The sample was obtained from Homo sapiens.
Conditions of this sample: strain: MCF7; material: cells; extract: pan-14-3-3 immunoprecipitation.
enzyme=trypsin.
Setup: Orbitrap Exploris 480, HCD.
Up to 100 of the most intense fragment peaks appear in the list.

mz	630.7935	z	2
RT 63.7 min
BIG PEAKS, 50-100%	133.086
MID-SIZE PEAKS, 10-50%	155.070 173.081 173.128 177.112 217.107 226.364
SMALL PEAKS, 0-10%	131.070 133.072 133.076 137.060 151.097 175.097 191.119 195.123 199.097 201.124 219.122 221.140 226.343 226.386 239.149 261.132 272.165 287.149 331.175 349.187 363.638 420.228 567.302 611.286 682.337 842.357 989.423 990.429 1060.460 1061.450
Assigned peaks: 420.23 (y3+ +C[Carbamidomethyl]LK), 567.30 (y4+ +F), 842.36 (y6+ +C[Carbamidomethyl]D), 989.42 (y7+ +F), 1060.46 (y8+ +A), 201.12 (b2+ +SL), 272.17 (b3+ +A), 173.13 (a2+)
Assignment: SLAFC[Carbamidomethyl]DFC[Carbamidomethyl]LK
ID confidence: 0.85
Elemental formula: C56H85N13O16S2
Theoretical neutral mass: 1259.5679 Da
Precursor mass error: +3.6 ppm
Backbone bonds with an ion: 5 of 9
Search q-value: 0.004
Protein match: Serine/threonine-protein kinase A-Raf (ARAF, P10398)
Neutral mass: 1259.572 Da
Specificity: one end was not made by the enzyme
Order taken from the database: S1-L2, C5-D6, C8-K10